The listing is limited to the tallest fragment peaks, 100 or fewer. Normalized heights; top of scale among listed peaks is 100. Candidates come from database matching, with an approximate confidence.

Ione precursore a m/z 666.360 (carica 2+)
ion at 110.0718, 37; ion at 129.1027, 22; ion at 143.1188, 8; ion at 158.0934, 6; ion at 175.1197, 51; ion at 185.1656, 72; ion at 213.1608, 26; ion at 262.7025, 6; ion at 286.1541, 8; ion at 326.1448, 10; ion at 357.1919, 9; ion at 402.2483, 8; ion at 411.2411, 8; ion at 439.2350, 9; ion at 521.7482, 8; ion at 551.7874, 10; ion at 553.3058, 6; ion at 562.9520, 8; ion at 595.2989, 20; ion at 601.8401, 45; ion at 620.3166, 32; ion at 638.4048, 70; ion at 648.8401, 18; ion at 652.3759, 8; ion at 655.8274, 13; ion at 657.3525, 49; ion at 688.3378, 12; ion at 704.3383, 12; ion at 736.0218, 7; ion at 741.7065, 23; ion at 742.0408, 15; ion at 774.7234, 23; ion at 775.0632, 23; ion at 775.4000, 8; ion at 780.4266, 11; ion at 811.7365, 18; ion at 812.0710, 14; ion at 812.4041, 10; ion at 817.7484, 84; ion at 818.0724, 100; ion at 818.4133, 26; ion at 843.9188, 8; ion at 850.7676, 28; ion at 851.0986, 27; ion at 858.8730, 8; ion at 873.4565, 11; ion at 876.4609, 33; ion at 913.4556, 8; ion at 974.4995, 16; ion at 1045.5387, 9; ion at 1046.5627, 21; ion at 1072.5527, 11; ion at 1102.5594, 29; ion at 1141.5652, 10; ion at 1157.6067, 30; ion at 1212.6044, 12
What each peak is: y1-NH3 (158.0934), y1 (175.1197), b2 (286.1541), b3-NH3 (326.1448), b4-NH3 (439.2350), b5 (553.3058), y10^2+ (601.8401), b6 (652.3759), prec-H2O^2+ (657.3525), b7 (780.4266), y7 (876.4609), y9 (1046.5627), b10 (1157.6067)
Top hit: ERGIPVQYVDR
Confidence: 99%
Lower-ranked matches: nothing close
Modified residues: none; Elemental formula: C58H94N18O18; Calculated mass: 1330.6993 Da; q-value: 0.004; Source protein: 23S rRNA (Guanosine2251-2'-O)-methyltransferase (SAMN02745219_01612, A0A1M6G3F3); Position in protein: 50-60; Measured neutral mass: 1330.705 Da

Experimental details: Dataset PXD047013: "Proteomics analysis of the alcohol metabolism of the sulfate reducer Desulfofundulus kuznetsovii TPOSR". Sample organism: Desulfofundulus sp. TPOSR. The study asks which enzymes a newly isolated thermophilic sulfate reducer uses to oxidise methanol, since its methyl transferase operon is incomplete. Cells were grown with sulfate and methanol, ethanol or lactate as electron donor, in medium with or without cobalt and vitamin B12, and whole-cell proteomes were compared by label-free quantification. Conditions of this sample: strain: TPOSR (DSM 110707); genome: GCF_011393055.1; material: cells; treatment: lactate (20 mM) as electron donor; time: mid-exponential phase. The proteins underwent trypsin digestion. Data were collected with HCD fragmentation on Orbitrap Exploris 480.